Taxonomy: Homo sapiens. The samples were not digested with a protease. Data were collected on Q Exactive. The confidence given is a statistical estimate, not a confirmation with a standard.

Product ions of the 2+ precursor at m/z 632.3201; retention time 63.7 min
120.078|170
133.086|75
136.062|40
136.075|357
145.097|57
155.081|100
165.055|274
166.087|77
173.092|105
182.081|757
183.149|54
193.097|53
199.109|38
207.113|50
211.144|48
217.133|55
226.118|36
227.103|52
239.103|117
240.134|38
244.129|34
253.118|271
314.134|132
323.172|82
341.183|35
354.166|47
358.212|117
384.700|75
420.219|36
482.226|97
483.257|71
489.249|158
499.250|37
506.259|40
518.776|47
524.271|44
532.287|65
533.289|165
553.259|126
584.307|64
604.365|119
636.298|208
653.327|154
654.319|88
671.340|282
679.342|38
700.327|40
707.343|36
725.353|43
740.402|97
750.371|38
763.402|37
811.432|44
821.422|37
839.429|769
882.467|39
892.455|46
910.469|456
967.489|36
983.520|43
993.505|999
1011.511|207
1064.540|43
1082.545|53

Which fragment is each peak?
y1	182.081
y2	253.118
y3	354.166
b3	358.212
b5	584.307
b6	671.340
b8	839.429
b9	910.469
b10	1011.511
b11	1082.545
b6-18	653.327
b8-18	821.422
b9-18	892.455
b10-18	993.505
b11-18	1064.540
a2	217.133
a8	811.432
a9	882.467
a10	983.520
int(AT-28)	145.097
int(AT-18)	155.081
int(AT)	173.092
int(PI-28)	183.149
int(PE-28)	199.109
int(PI)	211.144
int(AAT-18)	226.118
int(PE)	227.103
int(PAA)	240.134
int(AAT)	244.129
int(PES)	314.134
int(PAAT)	341.183
int(PESPA)	482.226
int(PIPES)	524.271
int(PESPAA)	553.259
immonium Y	136.075

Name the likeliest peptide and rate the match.
FPIPESPAATAY - good or PFIPESPAATAY - speculative

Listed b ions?
b3, b5, b6, b8, b9, b10 and b11.

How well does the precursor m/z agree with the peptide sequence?
Referenced to the computed m/z of 632.3164, the error is +5.8 ppm.

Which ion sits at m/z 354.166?
m/z 354.166: y3, the last 3 residues (TAY), charge 1+.